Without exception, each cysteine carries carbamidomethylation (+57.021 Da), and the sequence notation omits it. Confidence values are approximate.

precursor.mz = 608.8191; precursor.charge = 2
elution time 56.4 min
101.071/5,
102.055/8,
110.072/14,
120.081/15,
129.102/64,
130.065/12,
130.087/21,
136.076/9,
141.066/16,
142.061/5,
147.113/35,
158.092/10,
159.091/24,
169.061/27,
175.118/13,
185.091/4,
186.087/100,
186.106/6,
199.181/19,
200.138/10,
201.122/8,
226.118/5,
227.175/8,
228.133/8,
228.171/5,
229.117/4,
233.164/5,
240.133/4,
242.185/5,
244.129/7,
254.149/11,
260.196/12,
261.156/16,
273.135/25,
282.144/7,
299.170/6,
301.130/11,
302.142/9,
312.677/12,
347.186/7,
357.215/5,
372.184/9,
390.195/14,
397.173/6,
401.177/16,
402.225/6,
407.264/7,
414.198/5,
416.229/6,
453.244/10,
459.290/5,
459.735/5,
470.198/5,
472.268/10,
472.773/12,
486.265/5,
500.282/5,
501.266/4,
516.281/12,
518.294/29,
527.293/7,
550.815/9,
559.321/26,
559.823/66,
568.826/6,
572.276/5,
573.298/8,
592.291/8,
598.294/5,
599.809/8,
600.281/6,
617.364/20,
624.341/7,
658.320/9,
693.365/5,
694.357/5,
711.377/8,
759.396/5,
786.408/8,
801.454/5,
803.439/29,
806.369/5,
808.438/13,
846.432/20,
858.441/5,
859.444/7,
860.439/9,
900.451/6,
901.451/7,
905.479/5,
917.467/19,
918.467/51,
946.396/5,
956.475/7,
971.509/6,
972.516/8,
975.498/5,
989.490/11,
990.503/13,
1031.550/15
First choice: ANIDWVKENK
Certainty: 99%
Mods: none
Elemental formula: C54H85N15O17
Calculated monoisotopic mass: 1215.6248 Da
Precursor mass error: -0.9 ppm
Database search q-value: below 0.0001
From protein: Aminopeptidase N (Anpep, P97449)
Taxon: Mus musculus
Neutral mass: 1215.624 Da
Order not fixed by the main ion series: none
Peak assignments:
147.113 → y(1)
261.156 → y(2)
390.195 → y(3)
518.294 → y(4)
617.364 → y(5)
803.439 → y(6)
402.225 → y(6)^2
918.467 → y(7)
459.735 → y(7)^2
1031.550 → y(8)
516.281 → y(8)^2
573.298 → y(9)^2
186.087 → b(2)
299.170 → b(3)
414.198 → b(4)
600.281 → b(5)
956.475 → b(8)
129.102 → y(1)-18
130.087 → y(1)-17
244.129 → y(2)-17
372.184 → y(3)-18
500.282 → y(4)-18
501.266 → y(4)-17
786.408 → y(6)-17
900.451 → y(7)-18
901.451 → y(7)-17
169.061 → b(2)-17
282.144 → b(3)-17
397.173 → b(4)-17
158.092 → a(2)
599.809 → precursor-18^2
200.138 → internal NI-28
201.122 → internal ID-28
228.133 → internal NI
228.171 → internal VK
229.117 → internal ID
357.215 → internal VKE
102.055 → immonium E
159.091 → immonium W

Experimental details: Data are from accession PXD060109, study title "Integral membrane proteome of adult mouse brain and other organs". Source species: Mus musculus. The protease here was trypsin.